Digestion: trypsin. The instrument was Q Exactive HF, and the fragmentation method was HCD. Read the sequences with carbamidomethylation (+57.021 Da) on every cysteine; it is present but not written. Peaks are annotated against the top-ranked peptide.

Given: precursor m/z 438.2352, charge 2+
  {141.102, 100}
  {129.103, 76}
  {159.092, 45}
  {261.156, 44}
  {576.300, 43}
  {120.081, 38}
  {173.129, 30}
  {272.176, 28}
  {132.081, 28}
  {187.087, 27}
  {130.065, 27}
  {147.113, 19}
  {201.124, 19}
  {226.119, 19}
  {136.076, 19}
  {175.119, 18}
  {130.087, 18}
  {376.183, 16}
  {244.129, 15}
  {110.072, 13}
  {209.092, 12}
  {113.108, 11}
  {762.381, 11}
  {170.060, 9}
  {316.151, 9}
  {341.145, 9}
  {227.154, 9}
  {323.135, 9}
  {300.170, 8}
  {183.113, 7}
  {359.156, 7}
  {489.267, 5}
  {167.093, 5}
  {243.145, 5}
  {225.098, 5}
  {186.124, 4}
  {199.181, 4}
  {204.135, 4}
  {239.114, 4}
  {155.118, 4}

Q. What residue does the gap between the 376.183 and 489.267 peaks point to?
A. Spacing 113.084 -> leucine or isoleucine (L/I), residue mass 113.084.

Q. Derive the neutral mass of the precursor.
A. The value is 874.456 Da, the product of (m/z − 1.00728) and 2.

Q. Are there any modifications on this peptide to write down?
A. Negative.

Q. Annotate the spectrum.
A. 147.113 [y1], 261.156 [y2], 376.183 [y3], 489.267 [y4], 576.300 [y5], 762.381 [y6], 300.170 [b2], 129.103 [y1-H2O], 130.087 [y1-NH3], 243.145 [y2-H2O], 244.129 [y2-NH3], 359.156 [y3-NH3], 272.176 [a2], 316.151 [int. SLD], 159.092 [W immonium]

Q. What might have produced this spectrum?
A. {"LWSLDNK": "99%"}

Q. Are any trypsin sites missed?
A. Zero missed sites.

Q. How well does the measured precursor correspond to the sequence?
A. Computed m/z 438.2347, giving +1.1 ppm error.